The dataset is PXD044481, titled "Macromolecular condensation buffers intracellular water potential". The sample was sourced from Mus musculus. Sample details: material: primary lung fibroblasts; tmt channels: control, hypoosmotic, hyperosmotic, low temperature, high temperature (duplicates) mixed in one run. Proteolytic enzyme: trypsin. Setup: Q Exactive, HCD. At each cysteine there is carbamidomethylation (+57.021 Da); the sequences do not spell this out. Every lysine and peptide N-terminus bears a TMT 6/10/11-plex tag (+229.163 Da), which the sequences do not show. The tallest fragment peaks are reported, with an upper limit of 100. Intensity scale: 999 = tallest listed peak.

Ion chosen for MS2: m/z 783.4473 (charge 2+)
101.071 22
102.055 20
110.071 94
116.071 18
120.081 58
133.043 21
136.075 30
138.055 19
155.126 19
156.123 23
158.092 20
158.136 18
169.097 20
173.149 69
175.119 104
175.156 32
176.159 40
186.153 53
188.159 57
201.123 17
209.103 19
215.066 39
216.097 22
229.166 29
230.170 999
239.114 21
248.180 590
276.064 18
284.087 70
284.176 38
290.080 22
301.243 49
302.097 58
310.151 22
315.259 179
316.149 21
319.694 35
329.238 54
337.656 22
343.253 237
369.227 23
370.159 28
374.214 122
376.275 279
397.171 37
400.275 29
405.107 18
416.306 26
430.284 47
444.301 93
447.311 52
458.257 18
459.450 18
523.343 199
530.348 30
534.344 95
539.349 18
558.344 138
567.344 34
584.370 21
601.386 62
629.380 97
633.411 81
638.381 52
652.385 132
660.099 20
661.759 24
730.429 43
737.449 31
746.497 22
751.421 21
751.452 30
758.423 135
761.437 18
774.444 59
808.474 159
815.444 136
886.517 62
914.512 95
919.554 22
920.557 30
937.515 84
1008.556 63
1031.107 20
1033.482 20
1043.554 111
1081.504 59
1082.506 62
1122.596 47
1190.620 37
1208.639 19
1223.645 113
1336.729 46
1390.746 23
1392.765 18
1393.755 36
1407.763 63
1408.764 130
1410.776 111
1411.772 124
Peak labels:
376.275 y1
523.343 y2
652.385 y3
751.452 y4
808.474 y5
937.515 y6
1008.556 y7
1122.596 y8
1223.645 y9
343.253 b1
444.301 b2
558.344 b3
629.380 b4
758.423 b5
815.444 b6
914.512 b7
1043.554 b8
1190.620 b9
315.259 a1
416.306 a2
530.348 a3
601.386 a4
730.429 a5
886.517 a7
774.444 parent-H2O++
102.055 immonium E
120.081 immonium F
230.170 tag ion
Suggested sequence: LTNAEGVEFK, probability 0.99
Theoretical neutral mass: 1564.8867 Da
Error: -4.2 ppm
Matched intensity: 52%
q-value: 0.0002
Protein match: Signal recognition particle subunit SRP72 (Srp72, F8VQC1)
Protein's organism: Mus musculus
Order not shown by the fragments: none